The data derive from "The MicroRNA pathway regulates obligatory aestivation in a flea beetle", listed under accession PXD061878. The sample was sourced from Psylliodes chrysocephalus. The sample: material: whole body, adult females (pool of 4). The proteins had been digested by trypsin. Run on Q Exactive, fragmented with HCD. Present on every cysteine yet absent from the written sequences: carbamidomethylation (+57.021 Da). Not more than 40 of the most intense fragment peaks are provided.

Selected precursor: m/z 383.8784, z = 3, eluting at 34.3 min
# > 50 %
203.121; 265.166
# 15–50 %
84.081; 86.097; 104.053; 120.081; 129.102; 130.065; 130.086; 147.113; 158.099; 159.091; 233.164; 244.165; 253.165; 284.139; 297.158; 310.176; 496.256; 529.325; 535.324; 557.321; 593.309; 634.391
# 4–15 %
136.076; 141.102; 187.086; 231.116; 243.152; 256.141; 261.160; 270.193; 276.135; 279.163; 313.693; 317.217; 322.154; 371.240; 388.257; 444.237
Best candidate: LRTWPWYK - 99%
Mods: none | Chemical formula: C58H80N14O11 | Calculated monoisotopic mass: 1148.6131 Da | Intensity explained: 42% | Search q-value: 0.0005 | Protein match: Myosin heavy chain, muscle (PSYICH_LOCUS1747, A0A9P0CBR1) | Protein positions: 821-828 | Neutral mass: 1148.613 Da | Residues the ladder does not order: L1-R2
Identified fragments: 84.08 = imm(K-NH3), 86.10 = imm(L/I), 129.10 = y1-H2O, 130.09 = y1-NH3, 136.08 = imm(Y), 147.11 = y1, 159.09 = imm(W), 253.17 = b2-NH3, 270.19 = b2, 279.16 = b4^2, 297.16 = y4^2, 310.18 = y2, 371.24 = b3, 444.24 = int. RTW, 496.26 = y3, 529.33 = a4, 557.32 = b4, 593.31 = y4
Looks chimeric with: MVFAGLK [z=2] - 231.12 = b2, 317.22 = y3, 388.26 = y4, 535.32 = y5, 634.39 = y6